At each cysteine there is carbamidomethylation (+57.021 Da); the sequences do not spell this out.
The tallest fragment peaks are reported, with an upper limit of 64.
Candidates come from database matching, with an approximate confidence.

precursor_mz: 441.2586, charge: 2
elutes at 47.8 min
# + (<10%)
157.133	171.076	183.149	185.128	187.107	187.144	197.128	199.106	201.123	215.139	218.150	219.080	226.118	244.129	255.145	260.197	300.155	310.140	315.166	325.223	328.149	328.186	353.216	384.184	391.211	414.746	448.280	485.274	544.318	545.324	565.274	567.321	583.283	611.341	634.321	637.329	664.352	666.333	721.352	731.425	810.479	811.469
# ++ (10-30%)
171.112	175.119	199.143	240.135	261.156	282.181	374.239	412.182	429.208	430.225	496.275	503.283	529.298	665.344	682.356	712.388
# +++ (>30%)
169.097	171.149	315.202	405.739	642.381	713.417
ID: APAIVDPAK
Assignment confidence: very strong
Modifications: none; Chemical formula: C40H68N10O12; Theoretical neutral mass: 880.5018 Da; Matched intensity: 49%; Bond coverage: 7 of 8; Observed mass: 880.503 Da; Specificity: one end was not made by the enzyme; Stretches of unproven order: A8-K9
Ion assignments: AI-28 internal (157.133), b2 (169.097), AI internal (185.128), y2-17 (201.123), y2 (218.150), b3 (240.135), PAI internal (282.181), y3 (315.202), a4 (325.223), IVD internal (328.186), b4 (353.216), y8^2 (405.739), y4 (430.225), PAIVD internal (496.275), y5 (529.298), y6 (642.381), y7 (713.417), y8 (810.479)

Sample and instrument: Taxonomy: Aquifex aeolicus. Conditions of this sample: strain: VF5; material: cells; medium: SME mineral medium with thiosulfate under H2/CO2; time: late exponential phase; extract: total protein extract (5% SDS), S-Trap digestion. Peptides were produced with trypsin as the protease. Measured on Q Exactive (HCD).